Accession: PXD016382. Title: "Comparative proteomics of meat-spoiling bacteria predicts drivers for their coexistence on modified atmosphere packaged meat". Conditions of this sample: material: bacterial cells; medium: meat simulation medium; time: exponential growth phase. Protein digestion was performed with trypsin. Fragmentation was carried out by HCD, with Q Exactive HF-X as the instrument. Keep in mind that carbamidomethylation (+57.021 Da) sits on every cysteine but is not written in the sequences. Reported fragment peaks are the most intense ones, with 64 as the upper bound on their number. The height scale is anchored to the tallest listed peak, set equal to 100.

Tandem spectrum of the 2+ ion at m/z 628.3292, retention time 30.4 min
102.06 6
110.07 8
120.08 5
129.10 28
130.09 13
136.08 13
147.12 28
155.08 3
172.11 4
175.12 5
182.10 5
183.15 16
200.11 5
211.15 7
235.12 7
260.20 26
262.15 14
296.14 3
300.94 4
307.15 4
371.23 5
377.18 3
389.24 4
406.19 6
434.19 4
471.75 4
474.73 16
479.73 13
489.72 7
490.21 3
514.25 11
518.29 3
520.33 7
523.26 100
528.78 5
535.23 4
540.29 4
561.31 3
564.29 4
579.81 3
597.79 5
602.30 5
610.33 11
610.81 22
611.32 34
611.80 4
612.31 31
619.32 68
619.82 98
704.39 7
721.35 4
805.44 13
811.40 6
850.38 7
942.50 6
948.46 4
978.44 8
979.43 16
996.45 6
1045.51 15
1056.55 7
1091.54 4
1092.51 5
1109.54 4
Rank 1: QANHTSVEELK (confidence 99%)
Mods: none; Elemental formula: C52H86N16O20; Monoisotopic mass: 1254.6204 Da; Matched intensity: 52%; Cleavages seen: 9 of 10; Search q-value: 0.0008; Protein match: Endopeptidase p60 (CNY62_03815, A0A1D2L2U8); Location: 91-101; Organism: Brochothrix thermosphacta
Peak assignments:
102.06 6 imm E
110.07 8 imm H
120.08 5 unassigned
129.10 28 y1-H2O
130.09 13 y1-NH3
136.08 13 unassigned
147.12 28 y1
155.08 3 unassigned
172.11 4 a2
175.12 5 unassigned
182.10 5 b2-H2O
183.15 16 unassigned
200.11 5 b2
211.15 7 unassigned
235.12 7 unassigned
260.20 26 y2
262.15 14 unassigned
296.14 3 b3-H2O
300.94 4 unassigned
307.15 4 unassigned
371.23 5 y3-H2O
377.18 3 unassigned
389.24 4 y3
406.19 6 unassigned
434.19 4 b4-NH3
471.75 4 y8++
474.73 16 unassigned
479.73 13 unassigned
489.72 7 b9-H2O++
490.21 3 b9-NH3++
514.25 11 unassigned
518.29 3 y4
520.33 7 unassigned
523.26 100 unassigned
528.78 5 y9++
535.23 4 b5-NH3
540.29 4 unassigned
561.31 3 unassigned
564.29 4 y10++
579.81 3 unassigned
597.79 5 unassigned
602.30 5 unassigned
610.33 11 unassigned
610.81 22 unassigned
611.32 34 unassigned
611.80 4 unassigned
612.31 31 unassigned
619.32 68 parent-H2O++
619.82 98 parent-NH3++
704.39 7 y6
721.35 4 unassigned
805.44 13 y7
811.40 6 unassigned
850.38 7 b8-NH3
942.50 6 y8
948.46 4 unassigned
978.44 8 b9-H2O
979.43 16 b9-NH3
996.45 6 b9
1045.51 15 unassigned
1056.55 7 y9
1091.54 4 b10-H2O
1092.51 5 b10-NH3
1109.54 4 b10